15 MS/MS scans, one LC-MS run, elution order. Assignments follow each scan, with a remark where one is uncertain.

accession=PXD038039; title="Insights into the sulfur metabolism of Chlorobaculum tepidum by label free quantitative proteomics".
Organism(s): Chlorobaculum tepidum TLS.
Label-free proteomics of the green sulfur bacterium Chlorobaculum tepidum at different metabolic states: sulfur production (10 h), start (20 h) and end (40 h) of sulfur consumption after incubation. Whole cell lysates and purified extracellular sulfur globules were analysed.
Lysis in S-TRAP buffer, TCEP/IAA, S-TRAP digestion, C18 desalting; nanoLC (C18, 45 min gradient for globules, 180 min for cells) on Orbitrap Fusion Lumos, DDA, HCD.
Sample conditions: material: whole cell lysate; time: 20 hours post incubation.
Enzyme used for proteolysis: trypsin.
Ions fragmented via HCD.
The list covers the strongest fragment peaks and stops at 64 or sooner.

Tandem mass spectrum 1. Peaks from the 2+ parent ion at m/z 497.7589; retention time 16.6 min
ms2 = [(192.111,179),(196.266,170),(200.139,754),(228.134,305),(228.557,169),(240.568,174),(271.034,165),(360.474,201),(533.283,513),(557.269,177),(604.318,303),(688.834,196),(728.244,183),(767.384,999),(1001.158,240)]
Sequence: NLYAPFNR 0.90
Chemical formula: C46H67N13O12; Mass error: +0.0 ppm; Bonds covered: 3 of 7
Fragment matches: {"533.283": "y4", "604.318": "y5", "767.384": "y6", "228.134": "b2", "200.139": "a2"}

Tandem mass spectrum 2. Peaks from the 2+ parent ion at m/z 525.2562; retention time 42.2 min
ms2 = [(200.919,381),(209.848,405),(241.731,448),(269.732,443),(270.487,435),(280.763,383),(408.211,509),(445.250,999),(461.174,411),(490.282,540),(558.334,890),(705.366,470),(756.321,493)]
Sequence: TDQM(ox)LGNVR 0.90
Chemical formula: C41H72N14O16S; Mass error: +0.7 ppm; Bonds covered: 3 of 8
Fragment matches: {"445.250": "y4", "558.334": "y5", "705.366": "y6"}

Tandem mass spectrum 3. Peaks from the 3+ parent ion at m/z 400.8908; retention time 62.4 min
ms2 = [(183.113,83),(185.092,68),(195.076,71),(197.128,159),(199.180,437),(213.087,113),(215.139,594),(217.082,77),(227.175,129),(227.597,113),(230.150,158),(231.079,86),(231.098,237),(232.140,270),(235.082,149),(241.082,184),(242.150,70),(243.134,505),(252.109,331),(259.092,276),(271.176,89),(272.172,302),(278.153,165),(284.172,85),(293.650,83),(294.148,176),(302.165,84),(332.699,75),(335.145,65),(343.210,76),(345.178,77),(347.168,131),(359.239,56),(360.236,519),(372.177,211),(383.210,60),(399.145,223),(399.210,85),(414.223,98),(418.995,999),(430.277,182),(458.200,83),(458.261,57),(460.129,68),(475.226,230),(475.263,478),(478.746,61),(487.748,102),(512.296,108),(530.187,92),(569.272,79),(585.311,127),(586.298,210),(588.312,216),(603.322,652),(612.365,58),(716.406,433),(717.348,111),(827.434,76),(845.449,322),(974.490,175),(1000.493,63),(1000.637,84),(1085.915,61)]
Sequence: none found

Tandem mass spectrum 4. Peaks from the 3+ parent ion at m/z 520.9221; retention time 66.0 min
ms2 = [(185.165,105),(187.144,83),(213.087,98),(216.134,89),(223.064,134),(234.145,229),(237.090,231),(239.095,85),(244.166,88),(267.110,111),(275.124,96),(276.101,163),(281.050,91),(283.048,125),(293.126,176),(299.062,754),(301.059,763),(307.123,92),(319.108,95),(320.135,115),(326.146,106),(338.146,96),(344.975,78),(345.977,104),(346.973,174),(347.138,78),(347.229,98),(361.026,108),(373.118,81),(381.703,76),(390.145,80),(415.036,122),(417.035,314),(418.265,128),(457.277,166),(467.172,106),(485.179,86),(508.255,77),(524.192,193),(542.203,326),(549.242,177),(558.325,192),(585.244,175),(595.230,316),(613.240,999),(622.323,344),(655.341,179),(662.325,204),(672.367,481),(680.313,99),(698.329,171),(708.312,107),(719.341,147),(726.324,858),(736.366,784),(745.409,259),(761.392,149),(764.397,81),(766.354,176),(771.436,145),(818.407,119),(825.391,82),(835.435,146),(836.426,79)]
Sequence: EHAM(ox)GALVNGM(ox)ALSK 0.99
Chemical formula: C64H109N19O22S2; Mass error: +0.6 ppm; Bonds covered: 11 of 14
Fragment matches: {"234.145": "y2", "347.229": "y3", "418.265": "y4", "622.323": "y6", "736.366": "y7", "835.435": "y8", "267.110": "b2", "338.146": "b3", "485.179": "b4", "542.203": "b5", "613.240": "b6", "307.123": "b6(2+)", "726.324": "b7", "825.391": "b8", "216.134": "y2-18", "558.325": "y6-64", "672.367": "y7-64", "719.341": "y7-17", "771.436": "y8-64", "818.407": "y8-17", "320.135": "b3-18", "467.172": "b4-18", "524.192": "b5-18", "549.242": "b6-64", "595.230": "b6-18", "662.325": "b7-64", "708.312": "b7-18", "761.392": "b8-64", "585.244": "a6", "698.329": "a7", "276.101": "AM(ox)G internal", "319.108": "NGM(ox) internal", "347.138": "AM(ox)GA internal", "390.145": "NGM(ox)A internal"}

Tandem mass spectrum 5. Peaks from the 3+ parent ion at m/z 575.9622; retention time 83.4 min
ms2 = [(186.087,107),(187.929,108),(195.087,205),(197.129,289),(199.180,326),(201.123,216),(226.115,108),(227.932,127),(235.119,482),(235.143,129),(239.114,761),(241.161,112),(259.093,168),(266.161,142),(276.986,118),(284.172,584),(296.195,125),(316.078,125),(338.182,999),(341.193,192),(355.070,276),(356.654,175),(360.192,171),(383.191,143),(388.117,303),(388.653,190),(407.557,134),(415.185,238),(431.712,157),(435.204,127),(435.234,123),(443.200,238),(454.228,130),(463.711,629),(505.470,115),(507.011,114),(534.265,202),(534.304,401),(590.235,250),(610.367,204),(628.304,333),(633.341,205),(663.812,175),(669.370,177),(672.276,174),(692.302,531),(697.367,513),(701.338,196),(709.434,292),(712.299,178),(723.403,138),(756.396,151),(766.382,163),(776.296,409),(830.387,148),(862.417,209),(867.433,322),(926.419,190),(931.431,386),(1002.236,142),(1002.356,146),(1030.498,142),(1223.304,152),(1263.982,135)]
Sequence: RGDNM(ox)ADIQVNLVHK 0.90
Chemical formula: C71H120N24O24S; Mass error: +1.1 ppm; Bonds covered: 6 of 14
Fragment matches: {"284.172": "y2", "610.367": "y5", "709.434": "y6", "443.200": "b4", "590.235": "b5", "776.296": "b7", "388.653": "b7(2+)", "266.161": "y2-18", "633.341": "y11-18(2+)", "712.299": "b7-64", "663.812": "b12-17(2+)"}
Probable second peptide in the scan: THVPVYVTENM(ox)VGHK/3 at m/z 576.29, with b2 239.114, b3 338.182, y3 341.193, b4 435.234, b5 534.304, b6 697.367, y6 701.338, y7 830.387, y8 931.431, y9 1030.498

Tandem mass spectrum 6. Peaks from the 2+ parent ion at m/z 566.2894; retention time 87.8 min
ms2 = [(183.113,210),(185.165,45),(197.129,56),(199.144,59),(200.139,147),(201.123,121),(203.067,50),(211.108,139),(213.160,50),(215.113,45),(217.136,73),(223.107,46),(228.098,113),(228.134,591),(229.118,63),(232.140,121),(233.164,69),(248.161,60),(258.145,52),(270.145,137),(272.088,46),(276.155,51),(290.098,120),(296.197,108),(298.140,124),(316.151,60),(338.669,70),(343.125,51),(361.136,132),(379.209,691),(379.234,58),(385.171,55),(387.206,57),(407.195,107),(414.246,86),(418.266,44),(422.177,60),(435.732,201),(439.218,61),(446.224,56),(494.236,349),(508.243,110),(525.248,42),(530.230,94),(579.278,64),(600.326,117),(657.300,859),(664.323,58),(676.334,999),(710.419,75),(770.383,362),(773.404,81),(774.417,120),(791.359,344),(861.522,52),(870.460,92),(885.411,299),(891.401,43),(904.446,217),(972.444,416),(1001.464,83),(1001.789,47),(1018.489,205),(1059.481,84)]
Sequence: INIDPATMEK 0.99
Chemical formula: C48H82N12O17S; Mass error: +0.1 ppm; Bonds covered: 8 of 9
Fragment matches: {"276.155": "y2", "407.195": "y3", "508.243": "y4", "579.278": "y5", "676.334": "y6", "338.669": "y6(2+)", "791.359": "y7", "904.446": "y8", "1018.489": "y9", "228.134": "b2", "258.145": "y2-18", "1001.464": "y9-17", "211.108": "b2-17", "439.218": "b4-17", "200.139": "a2", "270.145": "PAT internal", "385.171": "DPAT internal", "530.230": "PATME internal"}
Probable second peptide in the scan: ASSDLYDFGR/2 at m/z 565.76, with y2 232.140, b4 361.136, y3 379.209, y4 494.236, y5 657.300, y6 770.383, y7 885.411, y8 972.444

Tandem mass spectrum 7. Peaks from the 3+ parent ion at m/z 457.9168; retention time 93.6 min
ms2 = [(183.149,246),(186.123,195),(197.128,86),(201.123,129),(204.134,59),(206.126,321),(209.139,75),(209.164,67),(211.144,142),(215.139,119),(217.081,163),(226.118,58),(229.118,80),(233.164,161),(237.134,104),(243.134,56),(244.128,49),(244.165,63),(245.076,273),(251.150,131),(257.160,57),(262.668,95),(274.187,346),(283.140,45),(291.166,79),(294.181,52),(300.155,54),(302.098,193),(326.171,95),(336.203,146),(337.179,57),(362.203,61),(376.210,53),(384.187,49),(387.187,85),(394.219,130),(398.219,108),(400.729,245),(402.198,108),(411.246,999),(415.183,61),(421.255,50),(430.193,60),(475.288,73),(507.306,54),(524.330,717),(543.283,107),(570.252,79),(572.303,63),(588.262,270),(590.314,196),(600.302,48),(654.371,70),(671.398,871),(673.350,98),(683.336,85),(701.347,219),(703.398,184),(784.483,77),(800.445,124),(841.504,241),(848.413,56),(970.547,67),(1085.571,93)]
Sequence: TGKDEGIFLHVR 0.99
Chemical formula: C61H98N18O18; Mass error: -1.5 ppm; Bonds covered: 8 of 11
Fragment matches: {"274.187": "y2", "411.246": "y3", "206.126": "y3(2+)", "524.330": "y4", "262.668": "y4(2+)", "671.398": "y5", "336.203": "y5(2+)", "784.483": "y6", "841.504": "y7", "421.255": "y7(2+)", "970.547": "y8", "1085.571": "y9", "402.198": "b4", "588.262": "b6", "701.347": "b7", "848.413": "b8", "257.160": "y2-17", "394.219": "y3-17", "507.306": "y4-17", "654.371": "y5-17", "384.187": "b4-18", "570.252": "b6-18", "683.336": "b7-18", "590.314": "b11-18(2+)", "673.350": "a7", "186.123": "GK internal", "209.139": "HV-28 internal", "217.081": "DE-28 internal", "237.134": "HV internal", "244.128": "KD internal", "245.076": "DE internal", "251.150": "LH internal", "300.155": "EGI internal", "302.098": "DEG internal", "398.219": "FLH internal", "415.183": "DEGI internal", "430.193": "GKDE internal"}
Probable second peptide in the scan: LPLDIASGK/2 at m/z 457.27, with y2 204.134, b2 211.144, y3 291.166, y4 362.203, y5 475.288, y7 703.398, y8 800.445

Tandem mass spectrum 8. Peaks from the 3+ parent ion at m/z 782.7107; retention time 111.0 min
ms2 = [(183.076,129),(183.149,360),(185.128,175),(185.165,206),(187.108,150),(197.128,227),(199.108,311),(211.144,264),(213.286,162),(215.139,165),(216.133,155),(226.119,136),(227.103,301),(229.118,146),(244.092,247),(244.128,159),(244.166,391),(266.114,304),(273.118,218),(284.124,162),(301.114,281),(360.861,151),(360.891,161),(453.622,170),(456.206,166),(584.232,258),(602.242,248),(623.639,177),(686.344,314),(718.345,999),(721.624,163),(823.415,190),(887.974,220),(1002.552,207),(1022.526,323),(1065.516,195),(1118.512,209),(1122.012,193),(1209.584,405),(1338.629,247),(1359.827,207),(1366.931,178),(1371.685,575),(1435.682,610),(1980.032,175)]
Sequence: EATGNEVPLPETMEEIM(ox)SKPK 0.60; or EATGNEVPLPETM(ox)EEIMSKPK 0.30
Same sequence; the site is what is uncertain.
Fragment matches (first sequence): {"244.166": "y2", "1209.584": "y10", "1338.629": "y11", "1435.682": "y12", "718.345": "y12(2+)", "823.415": "y14(2+)", "602.242": "b6", "1371.685": "y12-64", "686.344": "y12-64(2+)", "183.076": "b2-18", "284.124": "b3-18", "584.232": "b6-18", "273.118": "TGN internal", "301.114": "GNE internal"}

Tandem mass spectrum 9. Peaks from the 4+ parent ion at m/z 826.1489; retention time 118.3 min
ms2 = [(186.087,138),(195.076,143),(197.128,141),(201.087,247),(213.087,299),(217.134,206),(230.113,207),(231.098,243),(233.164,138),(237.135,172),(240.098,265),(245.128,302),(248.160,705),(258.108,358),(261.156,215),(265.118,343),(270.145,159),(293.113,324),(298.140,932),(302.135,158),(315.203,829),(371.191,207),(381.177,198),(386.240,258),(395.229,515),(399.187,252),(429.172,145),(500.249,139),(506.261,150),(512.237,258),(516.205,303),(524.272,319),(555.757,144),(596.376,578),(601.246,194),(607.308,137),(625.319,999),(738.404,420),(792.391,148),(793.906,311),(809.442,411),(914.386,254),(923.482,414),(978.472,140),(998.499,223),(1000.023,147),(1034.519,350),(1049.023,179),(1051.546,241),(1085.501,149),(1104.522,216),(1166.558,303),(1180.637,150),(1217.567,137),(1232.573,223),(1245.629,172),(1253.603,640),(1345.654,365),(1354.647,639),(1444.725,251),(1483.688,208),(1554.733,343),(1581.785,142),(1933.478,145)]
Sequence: QEIFSTAADNQTSVEVHVLQGERPMASDNK 0.90
Chemical formula: C138H221N41O51S; Mass error: -0.5 ppm; Bonds covered: 10 of 29
Fragment matches: {"261.156": "y2", "1104.522": "y10", "1232.573": "y11", "1345.654": "y12", "1444.725": "y13", "1581.785": "y14", "998.499": "y18(2+)", "1049.023": "y19(2+)", "258.108": "b2", "371.191": "b3", "240.098": "b2-18", "500.249": "b4-18", "230.113": "a2"}

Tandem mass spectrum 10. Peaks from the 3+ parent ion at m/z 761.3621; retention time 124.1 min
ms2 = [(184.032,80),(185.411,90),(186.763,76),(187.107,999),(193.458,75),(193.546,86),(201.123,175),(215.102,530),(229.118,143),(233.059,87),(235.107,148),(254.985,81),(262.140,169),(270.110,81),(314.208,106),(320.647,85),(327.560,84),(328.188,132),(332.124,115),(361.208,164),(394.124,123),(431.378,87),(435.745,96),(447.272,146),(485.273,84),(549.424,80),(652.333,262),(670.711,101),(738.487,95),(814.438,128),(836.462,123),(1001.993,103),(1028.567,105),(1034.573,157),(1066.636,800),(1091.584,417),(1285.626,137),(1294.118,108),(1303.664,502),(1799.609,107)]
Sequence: DVIDFSMGNPDGPTPQHIVDK 0.90
Chemical formula: C99H152N26O34S; Mass error: -1.8 ppm; Bonds covered: 7 of 20
Fragment matches: {"262.140": "y2", "361.208": "y3", "836.462": "y7", "1091.584": "y10", "1303.664": "y12", "652.333": "y12(2+)", "215.102": "b2", "328.188": "b3", "187.107": "a2", "201.123": "ID-28 internal", "229.118": "ID internal", "235.107": "FS internal", "270.110": "PDG internal"}

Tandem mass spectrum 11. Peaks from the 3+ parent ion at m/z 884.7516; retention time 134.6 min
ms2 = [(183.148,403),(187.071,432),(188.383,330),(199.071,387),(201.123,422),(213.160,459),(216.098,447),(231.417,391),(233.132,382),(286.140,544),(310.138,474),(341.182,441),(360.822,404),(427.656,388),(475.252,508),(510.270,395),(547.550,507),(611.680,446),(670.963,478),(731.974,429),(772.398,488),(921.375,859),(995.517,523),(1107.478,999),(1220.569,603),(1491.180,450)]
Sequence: ESAVELKGEFENVLSVDSEDGEAAK 0.60
Fragment matches: {"475.252": "y5", "921.375": "y9", "1107.478": "y11", "1220.569": "y12", "201.123": "y2-17", "199.071": "b2-18"}

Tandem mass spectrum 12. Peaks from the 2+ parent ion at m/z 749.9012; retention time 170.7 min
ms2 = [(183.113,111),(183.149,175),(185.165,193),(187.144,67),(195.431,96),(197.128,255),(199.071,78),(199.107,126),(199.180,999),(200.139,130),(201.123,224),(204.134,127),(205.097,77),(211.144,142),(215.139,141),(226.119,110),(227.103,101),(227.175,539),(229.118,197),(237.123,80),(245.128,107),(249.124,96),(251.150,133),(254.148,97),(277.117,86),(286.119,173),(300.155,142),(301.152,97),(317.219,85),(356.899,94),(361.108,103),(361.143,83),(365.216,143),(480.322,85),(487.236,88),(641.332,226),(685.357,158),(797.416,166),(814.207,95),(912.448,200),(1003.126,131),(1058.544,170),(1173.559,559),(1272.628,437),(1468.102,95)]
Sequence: LIVGGFDGVFEFAK 0.90
Chemical formula: C73H107N15O19; Mass error: +0.7 ppm; Bonds covered: 6 of 13
Fragment matches: {"365.216": "y3", "641.332": "y5", "797.416": "y7", "912.448": "y8", "1173.559": "y11", "1272.628": "y12", "227.175": "b2", "200.139": "y2-18", "201.123": "y2-17", "199.180": "a2", "205.097": "GF internal", "249.124": "FE-28 internal", "277.117": "FE internal"}

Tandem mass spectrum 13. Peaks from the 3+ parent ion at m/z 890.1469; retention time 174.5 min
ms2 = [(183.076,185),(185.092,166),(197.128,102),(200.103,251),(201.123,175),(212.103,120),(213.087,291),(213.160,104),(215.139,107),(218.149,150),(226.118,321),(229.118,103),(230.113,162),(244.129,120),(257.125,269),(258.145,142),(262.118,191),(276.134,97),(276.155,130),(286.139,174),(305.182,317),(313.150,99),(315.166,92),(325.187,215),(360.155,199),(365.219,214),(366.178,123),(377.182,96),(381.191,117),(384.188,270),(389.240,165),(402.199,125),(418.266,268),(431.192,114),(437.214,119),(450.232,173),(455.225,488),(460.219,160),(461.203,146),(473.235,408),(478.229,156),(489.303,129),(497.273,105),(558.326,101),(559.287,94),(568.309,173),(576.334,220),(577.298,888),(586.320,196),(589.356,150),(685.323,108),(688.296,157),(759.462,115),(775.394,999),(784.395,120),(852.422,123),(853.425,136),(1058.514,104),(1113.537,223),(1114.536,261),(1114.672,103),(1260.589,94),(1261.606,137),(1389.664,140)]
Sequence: AQGLDVGNSLVEENKLELAVSLLEK 0.90
Chemical formula: C116H198N30O41; Mass error: -5.3 ppm; Bonds covered: 7 of 24
Fragment matches: {"276.155": "y2", "389.240": "y3", "589.356": "y5", "759.462": "y7", "1114.672": "y10", "200.103": "b2", "257.125": "b3", "258.145": "y2-18", "183.076": "b2-17"}
Probable second peptide in the scan: QTFTPQVM(ox)TDIGAFGGFFQPDFAK/3 at m/z 889.42, with y2 218.149, b2 230.113, y3 365.219, b3 377.182, b4 478.229, y5 577.298, y7 852.422, y10 1113.537

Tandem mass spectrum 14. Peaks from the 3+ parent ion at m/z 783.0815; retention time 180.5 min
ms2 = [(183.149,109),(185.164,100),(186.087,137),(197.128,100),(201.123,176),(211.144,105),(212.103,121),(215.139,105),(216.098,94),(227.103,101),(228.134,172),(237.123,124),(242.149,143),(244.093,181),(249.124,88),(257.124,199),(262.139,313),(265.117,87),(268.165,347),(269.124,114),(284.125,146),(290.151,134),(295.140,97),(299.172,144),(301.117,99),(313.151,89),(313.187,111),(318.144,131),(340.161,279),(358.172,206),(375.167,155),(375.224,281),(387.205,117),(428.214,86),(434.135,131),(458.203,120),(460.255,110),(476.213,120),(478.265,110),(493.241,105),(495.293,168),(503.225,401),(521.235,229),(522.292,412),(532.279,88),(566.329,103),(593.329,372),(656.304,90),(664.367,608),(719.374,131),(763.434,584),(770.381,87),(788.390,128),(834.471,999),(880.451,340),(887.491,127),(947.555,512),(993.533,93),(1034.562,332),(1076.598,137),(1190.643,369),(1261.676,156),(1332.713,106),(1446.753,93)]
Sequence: AGQTYPAVLNAANEIAVAAFLDK 0.99
Chemical formula: C106H167N27O33; Mass error: +0.3 ppm; Bonds covered: 17 of 22
Fragment matches: {"262.139": "y2", "375.224": "y3", "522.292": "y4", "593.329": "y5", "664.367": "y6", "763.434": "y7", "834.471": "y8", "947.555": "y9", "1076.598": "y10", "1190.643": "y11", "1261.676": "y12", "1332.713": "y13", "1446.753": "y14", "257.124": "b3", "358.172": "b4", "521.235": "b5", "788.390": "b8", "340.161": "b4-18", "503.225": "b5-18", "770.381": "b8-18", "493.241": "a5", "186.087": "GQ internal", "216.098": "NE-28 internal", "228.134": "LN internal", "237.123": "TY-28 internal", "242.149": "AVA internal", "244.093": "NE internal", "265.117": "TY internal", "268.165": "PAV internal", "290.151": "AAF internal", "299.172": "LNA internal", "313.187": "AVAA internal", "428.214": "ANEI internal", "495.293": "PAVLN internal", "566.329": "PAVLNA internal"}

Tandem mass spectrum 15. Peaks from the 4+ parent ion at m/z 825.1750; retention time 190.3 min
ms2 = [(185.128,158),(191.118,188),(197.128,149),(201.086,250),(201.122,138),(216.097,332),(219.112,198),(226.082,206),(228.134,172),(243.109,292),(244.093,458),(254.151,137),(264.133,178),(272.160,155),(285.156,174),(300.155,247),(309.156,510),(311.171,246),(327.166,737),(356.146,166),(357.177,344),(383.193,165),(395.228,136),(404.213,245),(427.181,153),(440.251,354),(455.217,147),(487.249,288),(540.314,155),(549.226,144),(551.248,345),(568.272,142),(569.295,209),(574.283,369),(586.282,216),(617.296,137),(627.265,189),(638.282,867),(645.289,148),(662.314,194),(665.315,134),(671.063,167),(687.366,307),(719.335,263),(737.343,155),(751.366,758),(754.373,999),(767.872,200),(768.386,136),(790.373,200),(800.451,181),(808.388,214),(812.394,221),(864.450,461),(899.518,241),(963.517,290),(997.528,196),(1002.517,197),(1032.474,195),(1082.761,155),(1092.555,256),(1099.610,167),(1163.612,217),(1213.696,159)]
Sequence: NELTKPVNTPEEAEAVGIELAEVLLSM(ox)GAEK 0.90
Chemical formula: C142H237N35O52S; Mass error: +0.3 ppm; Bonds covered: 11 of 30
Fragment matches: {"404.213": "y4", "551.248": "y5", "638.282": "y6", "751.366": "y7", "864.450": "y8", "963.517": "y9", "1092.555": "y10", "244.093": "b2", "357.177": "b3", "997.528": "b9", "812.394": "b15(2+)", "487.249": "y5-64", "574.283": "y6-64", "687.366": "y7-64", "800.451": "y8-64", "899.518": "y9-64", "226.082": "b2-18", "569.295": "b5-17", "767.872": "b14-18(2+)", "216.097": "a2", "228.134": "AVG internal", "300.155": "EAV internal", "311.171": "PVN internal", "356.146": "PEE internal", "427.181": "PEEA internal", "627.265": "PEEAEA internal"}